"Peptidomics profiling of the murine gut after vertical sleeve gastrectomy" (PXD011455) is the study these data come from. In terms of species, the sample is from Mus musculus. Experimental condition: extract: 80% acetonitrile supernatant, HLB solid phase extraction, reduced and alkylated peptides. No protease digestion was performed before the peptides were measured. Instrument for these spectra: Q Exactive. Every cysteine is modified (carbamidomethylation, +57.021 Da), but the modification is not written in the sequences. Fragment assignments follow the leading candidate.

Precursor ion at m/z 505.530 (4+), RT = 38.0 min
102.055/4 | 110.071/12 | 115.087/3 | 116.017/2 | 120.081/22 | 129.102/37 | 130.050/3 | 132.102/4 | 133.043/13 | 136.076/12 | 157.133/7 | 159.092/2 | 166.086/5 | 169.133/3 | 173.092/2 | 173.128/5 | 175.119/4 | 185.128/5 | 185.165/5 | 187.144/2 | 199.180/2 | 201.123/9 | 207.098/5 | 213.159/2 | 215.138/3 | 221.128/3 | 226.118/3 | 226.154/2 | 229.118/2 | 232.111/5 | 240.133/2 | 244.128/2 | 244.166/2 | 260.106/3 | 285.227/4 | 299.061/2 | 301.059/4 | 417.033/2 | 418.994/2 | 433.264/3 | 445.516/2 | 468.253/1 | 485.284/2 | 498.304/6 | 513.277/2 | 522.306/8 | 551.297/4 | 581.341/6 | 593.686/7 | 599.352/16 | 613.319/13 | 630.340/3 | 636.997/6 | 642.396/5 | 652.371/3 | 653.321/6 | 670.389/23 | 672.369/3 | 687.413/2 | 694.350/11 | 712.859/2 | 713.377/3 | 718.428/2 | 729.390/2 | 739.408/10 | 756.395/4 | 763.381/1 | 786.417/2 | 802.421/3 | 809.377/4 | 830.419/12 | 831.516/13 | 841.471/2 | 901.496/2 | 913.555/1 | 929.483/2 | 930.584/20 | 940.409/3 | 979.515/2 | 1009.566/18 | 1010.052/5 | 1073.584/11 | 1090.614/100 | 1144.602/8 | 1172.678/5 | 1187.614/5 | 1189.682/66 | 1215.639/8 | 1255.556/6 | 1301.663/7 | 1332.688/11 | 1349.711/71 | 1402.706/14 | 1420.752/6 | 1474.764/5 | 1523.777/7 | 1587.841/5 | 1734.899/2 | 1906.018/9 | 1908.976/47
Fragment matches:
1090.614  y9
1349.711  y11
1189.682  y10
670.389  b6
930.584  y8
599.352  b5
133.043  C(cam) immonium
831.516  y7
830.419  b7
1073.584  y9-NH3
1332.688  y11-NH3
1906.018  y16
201.123  internal LS
1301.663  b11
581.341  b5-H2O
1420.752  y12
498.304  b4
642.396  a6
232.111  internal CV-CO
1010.052  prec^2
185.165  internal VL-CO
173.128  internal LS-CO
175.119  y1
802.421  a7
260.106  internal CV
652.371  b6-H2O
929.483  b8
718.428  y6
173.092  internal TA
901.496  a8
213.159  internal VL
229.118  internal ID
913.555  y8-NH3
Ranked matches:
  IRIDTACVCVLSRKATR (near certain)
Modifications: only the fixed ones; Calculated mass: 2018.0877 Da; Share of listed intensity explained: 53%; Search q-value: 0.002; From protein: Beta-nerve growth factor (Ngf, P01139); Location: 223-239; Taxon: Mus musculus; Measured neutral mass: 2018.091 Da; Order not shown by the fragments: R2-D4, S12-T16